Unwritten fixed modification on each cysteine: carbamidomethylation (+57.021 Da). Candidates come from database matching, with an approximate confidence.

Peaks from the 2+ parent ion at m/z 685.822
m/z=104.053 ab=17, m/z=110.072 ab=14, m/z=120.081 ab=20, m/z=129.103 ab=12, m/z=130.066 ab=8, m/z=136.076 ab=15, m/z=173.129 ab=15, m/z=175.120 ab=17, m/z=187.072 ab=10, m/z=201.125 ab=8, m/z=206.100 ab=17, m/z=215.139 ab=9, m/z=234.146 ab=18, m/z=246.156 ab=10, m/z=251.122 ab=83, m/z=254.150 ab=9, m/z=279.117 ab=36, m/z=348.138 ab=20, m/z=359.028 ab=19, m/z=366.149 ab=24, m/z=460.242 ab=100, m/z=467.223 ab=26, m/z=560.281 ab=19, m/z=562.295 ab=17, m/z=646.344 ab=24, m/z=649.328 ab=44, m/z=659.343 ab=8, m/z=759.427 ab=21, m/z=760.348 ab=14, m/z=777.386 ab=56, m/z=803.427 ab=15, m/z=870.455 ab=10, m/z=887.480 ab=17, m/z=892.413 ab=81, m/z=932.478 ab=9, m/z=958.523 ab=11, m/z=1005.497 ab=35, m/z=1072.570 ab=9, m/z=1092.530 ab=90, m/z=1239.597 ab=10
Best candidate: MFSLDQSTSQAR (0.99)
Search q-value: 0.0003; Protein: Glucans biosynthesis protein D (mdoD, A0AAW6NUR4); Species: Enterobacter cloacae; Measured neutral mass: 1369.629 Da
Interpreted peaks: y10 at 1092.53, a2 at 251.12, y8 at 892.41, y7 at 777.39, y6 at 649.33, b2 at 279.12, y9 at 1005.50, b3 at 366.15, immonium F at 120.08, b3-H2O at 348.14, immonium M at 104.05, y1 at 175.12, y5 at 562.30, internal-SL-CO at 173.13, y11 at 1239.60, y2 at 246.16, internal-SL at 201.13

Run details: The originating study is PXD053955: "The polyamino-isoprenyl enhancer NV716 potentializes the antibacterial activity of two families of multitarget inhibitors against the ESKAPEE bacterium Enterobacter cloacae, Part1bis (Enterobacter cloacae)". The biological source of the sample is Enterobacter cloacae. Recorded for this sample: strain: ATCC 23355; material: cell lysate; extract: streptavidin enrichment of click-labelled proteins. Enzyme: trypsin. Acquisition instrument: Q Exactive Plus. Where isotope peaks gave a fragment's charge, it was converted to its singly charged m/z.